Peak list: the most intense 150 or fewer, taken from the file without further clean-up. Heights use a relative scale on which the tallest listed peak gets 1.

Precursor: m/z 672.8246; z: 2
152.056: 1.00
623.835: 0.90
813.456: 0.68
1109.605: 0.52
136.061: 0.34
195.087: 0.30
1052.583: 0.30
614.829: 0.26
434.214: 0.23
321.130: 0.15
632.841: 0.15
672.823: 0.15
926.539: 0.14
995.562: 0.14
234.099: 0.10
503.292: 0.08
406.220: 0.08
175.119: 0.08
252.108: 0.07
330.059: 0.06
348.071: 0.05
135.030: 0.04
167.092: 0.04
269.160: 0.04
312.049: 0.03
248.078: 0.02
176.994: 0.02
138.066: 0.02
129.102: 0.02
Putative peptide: HGGS[+79.9663]LPNVSQLR (very strong)
Chemical formula: C53H90N19O20P
Theoretical neutral mass: 1343.6347 Da
Mass error: -0.0 ppm
Matched intensity: 64%
Bonds covered: 6 of 11
Protein: CREB-regulated transcription coactivator 3 (CRTC3, Q6UUV7)
Termini: one end was not made by the enzyme
Order taken from the database: H1-G2, P6-V8, S9-L11
Interpreted peaks: a2 = 167.09, y1 = 175.12, b2 = 195.09, b3-18 = 234.10, b3 = 252.11, b4-98 = 321.13, b5-98 = 434.21, y4 = 503.29, parent-98(2+) = 623.84, parent(2+) = 672.82, y7 = 813.46, y8 = 926.54, y9-98 = 995.56, y10-98 = 1052.58, y11-98 = 1109.61

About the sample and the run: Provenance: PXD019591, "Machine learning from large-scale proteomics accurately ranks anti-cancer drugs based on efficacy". The biological source of the sample is Homo sapiens. Conditions of this sample: material: cancer cell line. Proteolysis was carried out with trypsin. MS used: Q Exactive Plus.